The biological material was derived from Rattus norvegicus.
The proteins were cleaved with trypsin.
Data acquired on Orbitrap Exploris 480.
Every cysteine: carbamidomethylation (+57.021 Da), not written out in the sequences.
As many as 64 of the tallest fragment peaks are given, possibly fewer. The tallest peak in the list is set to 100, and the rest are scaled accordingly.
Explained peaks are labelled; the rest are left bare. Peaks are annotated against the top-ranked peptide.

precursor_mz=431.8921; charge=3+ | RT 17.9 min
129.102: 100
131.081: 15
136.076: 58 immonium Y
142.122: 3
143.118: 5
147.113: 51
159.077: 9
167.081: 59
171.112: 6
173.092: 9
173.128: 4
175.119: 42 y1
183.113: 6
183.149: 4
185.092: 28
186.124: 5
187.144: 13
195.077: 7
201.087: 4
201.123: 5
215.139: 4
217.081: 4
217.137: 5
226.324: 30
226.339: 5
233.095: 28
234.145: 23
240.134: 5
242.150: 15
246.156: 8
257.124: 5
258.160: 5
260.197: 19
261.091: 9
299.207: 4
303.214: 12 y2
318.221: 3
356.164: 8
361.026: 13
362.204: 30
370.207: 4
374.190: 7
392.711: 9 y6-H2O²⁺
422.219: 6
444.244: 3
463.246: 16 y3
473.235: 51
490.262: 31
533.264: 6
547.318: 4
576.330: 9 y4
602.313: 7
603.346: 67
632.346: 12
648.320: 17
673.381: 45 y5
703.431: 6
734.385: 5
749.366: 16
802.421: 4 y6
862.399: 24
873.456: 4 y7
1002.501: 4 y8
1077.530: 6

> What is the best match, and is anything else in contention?
YKEAEPLCKR (confidence 0.99)

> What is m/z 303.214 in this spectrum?
At m/z 303.214 the ion is y2, which denotes the last 2 residues (KR), charge 1+.